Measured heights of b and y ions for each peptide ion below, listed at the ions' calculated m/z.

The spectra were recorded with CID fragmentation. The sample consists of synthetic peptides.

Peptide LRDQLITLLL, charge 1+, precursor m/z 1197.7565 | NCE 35
ion at 385.219, 12 b3
ion at 513.278, 6 b4
ion at 626.362, 6 b5
ion at 685.486, 1 y6
ion at 739.446, 6 b6
ion at 840.494, 6 b7
ion at 953.578, 27 b8
ion at 1066.662, 92 b9
ion at 1084.672, 100 y9

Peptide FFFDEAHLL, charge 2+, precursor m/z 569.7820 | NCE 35
ion at 245.186, 1 y2
ion at 295.144, 28 b2
ion at 382.245, 4 y3
ion at 422.714, 4 y7^2
ion at 442.213, 5 b3
ion at 447.693, 1 b7^2
ion at 453.282, 7 y4
ion at 496.248, 3 y8^2
ion at 504.235, 8 b8^2
ion at 557.239, 4 b4
ion at 582.325, 5 y5
ion at 686.282, 3 b5
ion at 697.352, 21 y6
ion at 757.319, 2 b6
ion at 844.420, 100 y7
ion at 894.378, 3 b7
ion at 991.488, 3 y8
ion at 1007.462, 2 b8

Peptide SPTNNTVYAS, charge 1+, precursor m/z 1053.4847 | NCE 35
ion at 400.183, 4 b4
ion at 514.226, 9 b5
ion at 615.273, 13 b6
ion at 714.342, 40 b7
ion at 768.352, 7 y7
ion at 869.400, 5 y8
ion at 877.405, 45 b8
ion at 948.442, 100 b9
ion at 966.453, 1 y9

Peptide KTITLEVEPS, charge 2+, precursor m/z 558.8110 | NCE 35
ion at 203.103, 37 y2
ion at 332.145, 6 y3
ion at 343.234, 3 b3
ion at 343.708, 2 b6^2
ion at 431.214, 3 y4
ion at 444.282, 4 b4
ion at 457.763, 2 b8^2
ion at 506.290, 9 b9^2
ion at 673.340, 2 y6
ion at 686.408, 9 b6
ion at 774.388, 4 y7
ion at 785.477, 23 b7
ion at 914.519, 100 b8